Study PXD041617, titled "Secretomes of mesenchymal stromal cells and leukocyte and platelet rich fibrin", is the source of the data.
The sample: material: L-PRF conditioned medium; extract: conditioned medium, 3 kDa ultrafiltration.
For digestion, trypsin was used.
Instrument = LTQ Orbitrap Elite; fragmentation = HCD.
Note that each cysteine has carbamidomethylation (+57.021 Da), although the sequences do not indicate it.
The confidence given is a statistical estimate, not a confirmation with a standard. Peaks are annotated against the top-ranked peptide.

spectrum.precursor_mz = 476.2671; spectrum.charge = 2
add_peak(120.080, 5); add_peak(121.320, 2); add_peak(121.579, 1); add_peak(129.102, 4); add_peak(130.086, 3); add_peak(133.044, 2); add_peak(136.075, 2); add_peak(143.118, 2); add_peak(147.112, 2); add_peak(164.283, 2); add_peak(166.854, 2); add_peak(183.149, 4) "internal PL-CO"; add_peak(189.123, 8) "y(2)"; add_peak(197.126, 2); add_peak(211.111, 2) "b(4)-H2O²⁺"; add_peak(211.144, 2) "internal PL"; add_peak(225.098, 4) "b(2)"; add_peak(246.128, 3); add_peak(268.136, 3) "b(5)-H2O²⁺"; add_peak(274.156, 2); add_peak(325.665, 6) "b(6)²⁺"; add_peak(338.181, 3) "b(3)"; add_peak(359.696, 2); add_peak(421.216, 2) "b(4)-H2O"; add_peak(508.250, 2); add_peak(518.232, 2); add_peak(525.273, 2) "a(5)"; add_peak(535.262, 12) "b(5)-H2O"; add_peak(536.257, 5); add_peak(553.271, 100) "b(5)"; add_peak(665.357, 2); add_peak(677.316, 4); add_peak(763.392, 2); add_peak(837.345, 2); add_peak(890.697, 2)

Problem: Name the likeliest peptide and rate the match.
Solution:
1. HSITNPLAV [98%]

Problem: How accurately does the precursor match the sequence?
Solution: The theoretical value, m/z 476.2665, yields a relative error of +1.2 ppm.

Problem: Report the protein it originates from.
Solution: Apolipoprotein B-100 (APOB, P04114), residues 3184 to 3192.

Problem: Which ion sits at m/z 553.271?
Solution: The peak at m/z 553.271 is b(5): the first 5 residues (HSITN), charge 1+.

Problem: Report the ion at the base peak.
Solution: The signal at m/z 553.271 is annotated b(5): the first 5 residues (HSITN), charge 1+.